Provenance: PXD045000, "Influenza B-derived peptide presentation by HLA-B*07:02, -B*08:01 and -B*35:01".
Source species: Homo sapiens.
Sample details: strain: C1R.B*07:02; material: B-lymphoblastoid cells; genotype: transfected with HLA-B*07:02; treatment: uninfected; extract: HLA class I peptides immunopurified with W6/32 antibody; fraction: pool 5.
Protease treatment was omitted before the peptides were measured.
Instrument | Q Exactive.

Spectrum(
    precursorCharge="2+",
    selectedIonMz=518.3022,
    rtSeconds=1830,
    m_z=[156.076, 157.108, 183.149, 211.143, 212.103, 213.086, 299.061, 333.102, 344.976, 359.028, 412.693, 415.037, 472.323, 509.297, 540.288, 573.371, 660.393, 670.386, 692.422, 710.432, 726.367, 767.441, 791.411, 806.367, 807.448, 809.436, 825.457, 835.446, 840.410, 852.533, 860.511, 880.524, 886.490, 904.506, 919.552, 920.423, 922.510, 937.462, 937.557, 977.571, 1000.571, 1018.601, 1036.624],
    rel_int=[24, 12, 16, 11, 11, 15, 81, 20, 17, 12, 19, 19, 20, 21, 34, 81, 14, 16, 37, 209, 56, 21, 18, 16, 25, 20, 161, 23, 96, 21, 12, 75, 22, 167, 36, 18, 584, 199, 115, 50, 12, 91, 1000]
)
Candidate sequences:
1. IPDHTIRAL, secure
Molecular formula: C46H78N14O13
Monoisotopic mass: 1034.5873 Da
Explained intensity: 38%
Protein: Phosphatidylinositol 4-kinase alpha (PI4KA, P42356)
Protein positions: 612-620
Taxon: Homo sapiens
Measured neutral mass: 1034.590 Da
Residues whose order the peaks leave open: I6-A8
Peak identities: 183.149 = a2, 211.143 = b2, 472.323 = y4, 509.297 = parent-H2O^2, 573.371 = y5, 692.422 = y6-H2O, 710.432 = y6, 807.448 = y7-H2O, 825.457 = y7, 886.490 = b8-H2O, 904.506 = b8, 922.510 = y8
Likely interfering peptide: VPNWHRDL, charge 2, m/z 518.77; its peaks: 540.288 = y4, 726.367 = y5, 840.410 = y6, 937.462 = y7